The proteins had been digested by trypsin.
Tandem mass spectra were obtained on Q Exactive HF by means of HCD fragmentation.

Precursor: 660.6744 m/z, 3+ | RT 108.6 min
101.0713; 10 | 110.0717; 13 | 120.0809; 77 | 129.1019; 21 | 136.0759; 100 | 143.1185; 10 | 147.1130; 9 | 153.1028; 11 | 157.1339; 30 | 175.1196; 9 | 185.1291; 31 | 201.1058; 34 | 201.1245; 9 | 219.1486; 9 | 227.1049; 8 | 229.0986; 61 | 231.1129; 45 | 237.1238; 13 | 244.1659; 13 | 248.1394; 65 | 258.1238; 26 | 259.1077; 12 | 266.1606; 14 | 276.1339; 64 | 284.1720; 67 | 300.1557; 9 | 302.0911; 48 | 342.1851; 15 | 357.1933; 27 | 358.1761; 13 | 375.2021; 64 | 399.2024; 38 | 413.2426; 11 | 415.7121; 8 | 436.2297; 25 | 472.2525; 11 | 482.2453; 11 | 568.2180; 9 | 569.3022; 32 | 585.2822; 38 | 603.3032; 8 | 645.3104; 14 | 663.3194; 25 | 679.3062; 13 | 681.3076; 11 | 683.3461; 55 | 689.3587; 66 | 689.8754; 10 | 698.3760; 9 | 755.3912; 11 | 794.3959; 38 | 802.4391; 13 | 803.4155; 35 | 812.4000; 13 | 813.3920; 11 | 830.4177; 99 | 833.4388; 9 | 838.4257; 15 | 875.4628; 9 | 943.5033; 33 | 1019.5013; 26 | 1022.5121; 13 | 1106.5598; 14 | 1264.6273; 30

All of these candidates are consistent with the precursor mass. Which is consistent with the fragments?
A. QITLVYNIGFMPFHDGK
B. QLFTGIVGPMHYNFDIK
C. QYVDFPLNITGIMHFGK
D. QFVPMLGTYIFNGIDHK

QFVPMLGTYIFNGIDHK (D). Matched b and y ions per candidate: 1 for A, 1 for B, 1 for C and 16 for D.

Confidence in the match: 0.99
Assigned peaks: a1 at 101.0713 | imm(H) at 110.0717 | imm(F) at 120.0809 | y1-H2O at 129.1019 | imm(Y) at 136.0759 | y1 at 147.1130 | int PM-CO at 201.1058 | int PM at 229.0986 | a2 at 248.1394 | b2-H2O at 258.1238 | b2-NH3 at 259.1077 | y2-H2O at 266.1606 | b2 at 276.1339 | y2 at 284.1720 | int PML at 342.1851 | b3-H2O at 357.1933 | b3-NH3 at 358.1761 | b3 at 375.2021 | y3 at 399.2024 | y7^2 at 415.7121 | b4 at 472.2525 | y5 at 569.3022 | b5-H2O at 585.2822 | b5 at 603.3032 | int PMLGTY at 663.3194 | y6 at 683.3461 | y12^2 at 689.3587 | b6-H2O at 698.3760 | b7-H2O at 755.3912 | y14-H2O^2 at 794.3959 | y14^2 at 803.4155 | y7-H2O at 812.4000 | y7-NH3 at 813.3920 | y7 at 830.4177 | y8 at 943.5033 | b9-H2O at 1019.5013 | y9 at 1106.5598 | y11 at 1264.6273